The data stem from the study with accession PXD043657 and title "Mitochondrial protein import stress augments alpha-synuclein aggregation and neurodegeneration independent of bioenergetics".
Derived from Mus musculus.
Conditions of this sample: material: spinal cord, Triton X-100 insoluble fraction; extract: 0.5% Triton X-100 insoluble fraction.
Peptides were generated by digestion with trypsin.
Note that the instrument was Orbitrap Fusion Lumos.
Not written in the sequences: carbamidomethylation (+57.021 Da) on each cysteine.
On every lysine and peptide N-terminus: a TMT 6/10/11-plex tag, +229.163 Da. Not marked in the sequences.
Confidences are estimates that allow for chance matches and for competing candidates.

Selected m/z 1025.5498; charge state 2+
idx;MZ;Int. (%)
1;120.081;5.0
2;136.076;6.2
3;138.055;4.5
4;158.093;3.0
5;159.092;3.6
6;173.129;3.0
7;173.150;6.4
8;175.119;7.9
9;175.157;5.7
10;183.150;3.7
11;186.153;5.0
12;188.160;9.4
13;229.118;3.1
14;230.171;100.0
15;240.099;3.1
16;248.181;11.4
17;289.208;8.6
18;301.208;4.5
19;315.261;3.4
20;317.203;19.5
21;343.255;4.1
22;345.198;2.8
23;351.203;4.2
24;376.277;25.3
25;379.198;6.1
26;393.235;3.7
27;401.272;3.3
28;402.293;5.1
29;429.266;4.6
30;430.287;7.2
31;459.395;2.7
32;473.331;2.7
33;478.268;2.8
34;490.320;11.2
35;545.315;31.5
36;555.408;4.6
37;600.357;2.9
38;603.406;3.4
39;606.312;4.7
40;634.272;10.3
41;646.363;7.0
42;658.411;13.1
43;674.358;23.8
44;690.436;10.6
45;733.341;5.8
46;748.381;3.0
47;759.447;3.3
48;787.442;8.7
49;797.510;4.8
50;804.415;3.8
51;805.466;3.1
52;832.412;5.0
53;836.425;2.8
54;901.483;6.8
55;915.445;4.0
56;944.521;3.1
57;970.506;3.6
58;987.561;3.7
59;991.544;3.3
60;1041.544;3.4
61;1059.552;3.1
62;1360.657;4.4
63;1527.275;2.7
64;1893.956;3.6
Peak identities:
376.277	y1
490.320	y2
603.406	y3
690.436	y4
805.466	y5
991.544	y6
317.203	b1
430.287	b2
545.315	b3
674.358	b4
787.442	b5
901.483	b6
1059.552	b8
1360.657	b10
970.506	b7-H2O
1041.544	b8-H2O
289.208	a1
402.293	a2
646.363	a4
759.447	a5
159.092	immonium W
230.171	cleaved tag
Possible peptides:
* SIDELNSAWDSLNK (very high)
Modifications: only the fixed ones
Formula: C84[13C]8H146N20[15N]2O30
Monoisotopic mass: 2049.0784 Da
Precursor error: +3.2 ppm
Intensity explained: 60%
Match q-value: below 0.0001
Precursor neutral mass: 2049.085 Da
Residues whose order the peaks leave open: S7-A8